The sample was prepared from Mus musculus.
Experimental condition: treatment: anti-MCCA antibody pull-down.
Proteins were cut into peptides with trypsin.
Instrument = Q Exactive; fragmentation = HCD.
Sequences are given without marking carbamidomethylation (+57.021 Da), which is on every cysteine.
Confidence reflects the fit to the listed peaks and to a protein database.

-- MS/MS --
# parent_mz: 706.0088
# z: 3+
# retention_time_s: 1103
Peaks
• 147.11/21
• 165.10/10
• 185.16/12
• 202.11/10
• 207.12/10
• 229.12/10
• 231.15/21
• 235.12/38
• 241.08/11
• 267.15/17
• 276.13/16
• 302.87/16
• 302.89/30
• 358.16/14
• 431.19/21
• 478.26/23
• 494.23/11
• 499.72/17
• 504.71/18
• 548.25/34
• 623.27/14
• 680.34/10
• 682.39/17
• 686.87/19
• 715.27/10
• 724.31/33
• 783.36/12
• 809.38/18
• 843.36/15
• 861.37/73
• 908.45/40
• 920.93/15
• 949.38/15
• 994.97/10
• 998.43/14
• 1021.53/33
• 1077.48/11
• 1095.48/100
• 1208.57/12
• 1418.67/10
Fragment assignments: 147.11 y1 +K, 494.23 y3 +W[Dioxidation]E, 623.27 y4 +E, 724.31 y5 +T, 861.37 y6 +H, 431.19 y6++, 998.43 y7 +H, 499.72 y7++, 1095.48 y8 +P, 548.25 y8++, 1208.57 y9 +I, 783.36 y12++ +EEV, 680.34 b5, 809.38 b6 +E, 908.45 b7 +V, 1021.53 b8 +I, 920.93 b14++, 843.36 y6-H2O, 1077.48 y8-H2O, 1418.67 y11-H2O, 267.15 b4-H2O++, 207.12 int. PH-CO, 229.12 int. EV, 235.12 int. PH, 276.13 int. FQ, 358.16 int. EEV
Matches:
#1 KFFQEEVIPHHTEW[Dioxidation]EK	highly likely
Modifications: dioxidation on W14
Molecular formula: C98H138N24O29
Calculated mass: 2115.0062 Da
Explained intensity: 74%
Backbone bonds with an ion: 12 of 15
From protein: Long-chain specific acyl-CoA dehydrogenase, mitochondrial (Acadl, P51174)
Protein's organism: Mus musculus
Observed mass: 2115.005 Da